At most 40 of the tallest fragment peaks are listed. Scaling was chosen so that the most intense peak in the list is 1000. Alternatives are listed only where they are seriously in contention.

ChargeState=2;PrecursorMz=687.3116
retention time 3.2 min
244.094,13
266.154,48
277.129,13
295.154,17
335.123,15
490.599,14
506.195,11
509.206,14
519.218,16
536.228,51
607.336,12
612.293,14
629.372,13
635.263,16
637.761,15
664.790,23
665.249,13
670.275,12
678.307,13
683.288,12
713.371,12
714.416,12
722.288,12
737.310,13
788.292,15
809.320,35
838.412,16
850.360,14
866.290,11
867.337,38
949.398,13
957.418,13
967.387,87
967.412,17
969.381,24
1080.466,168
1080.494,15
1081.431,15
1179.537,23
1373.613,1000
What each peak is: 536.228 -> y4, 678.307 -> precursor-H2O++, 722.288 -> y6, 809.320 -> y7, 838.412 -> b8, 949.398 -> y9-H2O, 967.387 -> y9, 1080.466 -> y10, 1179.537 -> y11, 1373.613 -> precursor
Rank 1: [Carbamidomethyl]-HVLTGSADNSC[Carbamidomethyl]R
Probability correct: 0.75
Could also be: H[Carbamidomethyl]VLTGSADNSC[Carbamidomethyl]R, probability 0.15
The peaks do not settle the modification site.
Protein: Eukaryotic translation initiation factor 3 subunit I (Eif3i, Q9QZD9) | Precursor neutral mass: 1372.609 Da

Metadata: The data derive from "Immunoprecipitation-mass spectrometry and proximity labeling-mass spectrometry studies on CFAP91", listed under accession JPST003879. Source organism: Mus musculus. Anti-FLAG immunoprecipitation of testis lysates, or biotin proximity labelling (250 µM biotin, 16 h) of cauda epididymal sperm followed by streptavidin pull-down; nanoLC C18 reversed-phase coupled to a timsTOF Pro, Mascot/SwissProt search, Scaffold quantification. Conditions of this sample: method: nanoLC-MS/MS, timsTOF Pro. Proteins were proteolysed with trypsin.